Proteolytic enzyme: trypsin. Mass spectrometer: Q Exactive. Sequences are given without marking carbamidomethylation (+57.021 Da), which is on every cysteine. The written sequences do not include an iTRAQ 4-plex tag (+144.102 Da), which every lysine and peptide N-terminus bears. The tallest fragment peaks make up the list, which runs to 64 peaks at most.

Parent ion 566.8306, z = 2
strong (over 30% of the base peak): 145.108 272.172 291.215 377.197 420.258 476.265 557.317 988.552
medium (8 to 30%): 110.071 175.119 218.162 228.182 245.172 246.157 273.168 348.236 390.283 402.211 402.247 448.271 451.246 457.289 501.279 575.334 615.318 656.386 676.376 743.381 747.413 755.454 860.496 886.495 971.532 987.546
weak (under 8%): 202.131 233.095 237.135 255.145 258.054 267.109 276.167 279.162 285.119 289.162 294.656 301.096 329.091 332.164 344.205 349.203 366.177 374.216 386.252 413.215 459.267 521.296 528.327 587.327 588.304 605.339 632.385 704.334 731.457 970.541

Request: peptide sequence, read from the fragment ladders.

The precursor appears at m/z 566.8306 with charge 2+; its neutral mass is 1131.647 Da.

Beginning at water plus a proton (19.018), read the y ions from the C-terminus:
y1 291.215: +272.197 = K(+144.10)
y2 390.283: +99.068 = V
y4 632.385: +242.102 = maybe N + Q; order not shown
y5 731.457: +99.072 = V
y6 860.496: +129.039 = E
Remainder from the last y ion to MH+: 272.16 = maybe Q, or A + G, after taking off the terminal +144.10; order not shown

Beginning at a proton (1.007), read the b ions from the N-terminus:
b1 202.131: +201.124 = G with the terminal +144.10
b2 273.168: +71.037 = A
b3 402.211: +129.043 = E
b4 501.279: +99.068 = V
b5 615.318: +114.039 = N
b6 743.381: +128.063 = Q
What remains between the final b ion and the whole peptide (MH+, less water)? 371.26 = maybe K(+144.10) + V; order not shown

Assigned peptide GAEVNQVK, theoretical mass 1131.649 Da.

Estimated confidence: strong
Annotated peaks:
| m/z | ion |
|---|---|
| 291.215 | y1 |
| 390.283 | y2 |
| 632.385 | y4 |
| 731.457 | y5 |
| 860.496 | y6 |
| 202.131 | b1 |
| 273.168 | b2 |
| 402.211 | b3 |
| 501.279 | b4 |
| 615.318 | b5 |
| 743.381 | b6 |
| 245.172 | a2 |
| 374.216 | a3 |
| 587.327 | a5 |
| 145.108 | whole tag |